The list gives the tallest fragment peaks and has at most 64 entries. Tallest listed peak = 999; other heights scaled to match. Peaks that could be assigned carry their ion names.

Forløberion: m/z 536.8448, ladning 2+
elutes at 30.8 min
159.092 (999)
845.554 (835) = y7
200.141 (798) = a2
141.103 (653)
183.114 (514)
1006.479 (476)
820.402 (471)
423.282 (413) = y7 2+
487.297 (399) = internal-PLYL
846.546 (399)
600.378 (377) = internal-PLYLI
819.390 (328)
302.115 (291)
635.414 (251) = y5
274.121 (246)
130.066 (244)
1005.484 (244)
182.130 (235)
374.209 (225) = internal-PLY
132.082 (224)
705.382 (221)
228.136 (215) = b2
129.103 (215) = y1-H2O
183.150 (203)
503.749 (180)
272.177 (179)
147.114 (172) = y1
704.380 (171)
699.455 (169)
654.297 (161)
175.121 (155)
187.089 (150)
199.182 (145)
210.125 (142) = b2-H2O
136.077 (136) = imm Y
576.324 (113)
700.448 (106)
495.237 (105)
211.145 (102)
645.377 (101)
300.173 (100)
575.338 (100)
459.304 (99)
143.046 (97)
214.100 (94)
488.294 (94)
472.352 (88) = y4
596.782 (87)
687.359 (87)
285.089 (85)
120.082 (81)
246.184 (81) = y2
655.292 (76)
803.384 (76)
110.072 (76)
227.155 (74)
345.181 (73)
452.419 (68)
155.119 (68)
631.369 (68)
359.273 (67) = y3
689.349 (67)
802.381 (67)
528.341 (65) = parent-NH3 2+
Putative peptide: QVPLYLIVK
Probability correct: 98%
PTMs: none
Monoisotopic mass: 1071.6692 Da
Cleavages seen: 6 of 8
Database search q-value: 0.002

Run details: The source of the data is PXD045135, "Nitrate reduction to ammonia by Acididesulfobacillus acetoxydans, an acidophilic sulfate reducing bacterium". Sample source (organism): Acididesulfobacillus acetoxydans. The sample: strain: DSM 29876; material: cells; medium: anoxic basal medium with glycerol and yeast extract; time: mid-exponential phase; treatment: nitrate as electron acceptor (20 mM nitrate). The protein sample was treated with trypsin for digestion. Instrument: Orbitrap Exploris 480 (fragmentation by HCD).